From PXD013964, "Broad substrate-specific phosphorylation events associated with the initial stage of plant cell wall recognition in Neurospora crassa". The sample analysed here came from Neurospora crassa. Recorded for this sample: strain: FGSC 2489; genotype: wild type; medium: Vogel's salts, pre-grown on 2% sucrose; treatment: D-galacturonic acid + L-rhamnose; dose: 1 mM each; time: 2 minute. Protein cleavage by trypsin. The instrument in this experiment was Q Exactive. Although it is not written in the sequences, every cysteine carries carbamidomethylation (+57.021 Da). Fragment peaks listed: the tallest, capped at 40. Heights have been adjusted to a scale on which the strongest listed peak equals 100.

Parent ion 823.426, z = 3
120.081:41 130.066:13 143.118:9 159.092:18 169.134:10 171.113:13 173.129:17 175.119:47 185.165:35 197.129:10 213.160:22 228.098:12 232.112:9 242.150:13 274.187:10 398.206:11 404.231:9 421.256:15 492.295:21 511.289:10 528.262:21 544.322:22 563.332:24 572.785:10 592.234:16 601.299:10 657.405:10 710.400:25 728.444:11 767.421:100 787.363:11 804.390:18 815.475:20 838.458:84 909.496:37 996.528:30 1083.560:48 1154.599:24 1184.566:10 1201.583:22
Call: IVSENNFPTAAGLASSAAGFAAFVR - 99%
Modifications: none
Molecular formula: C111H170N30O34
Calculated monoisotopic mass: 2467.2496 Da
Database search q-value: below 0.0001
Source protein: Diphosphomevalonate decarboxylase (NCU11381, A7UX64)
Taxon: Neurospora crassa
Measured neutral mass: 2467.256 Da
Order not shown by the fragments: I1-V2, S3-F7, P8-G12
Marked peaks: {"120.081": "immonium F", "143.118": "int(GL-CO)", "171.113": "int(GL)", "175.119": "y1", "185.165": "a2", "213.160": "b2", "242.150": "int(AGL)", "274.187": "y2", "398.206": "int(PTAAG)", "404.231": "y3-NH3", "421.256": "y3", "492.295": "y4", "511.289": "int(PTAAGL)", "563.332": "y5", "710.400": "y6", "767.421": "y7", "787.363": "b7-NH3", "804.390": "b7", "838.458": "y8", "909.496": "y9", "996.528": "y10", "1083.560": "y11", "1154.599": "y12", "1184.566": "b12-NH3", "1201.583": "b12"}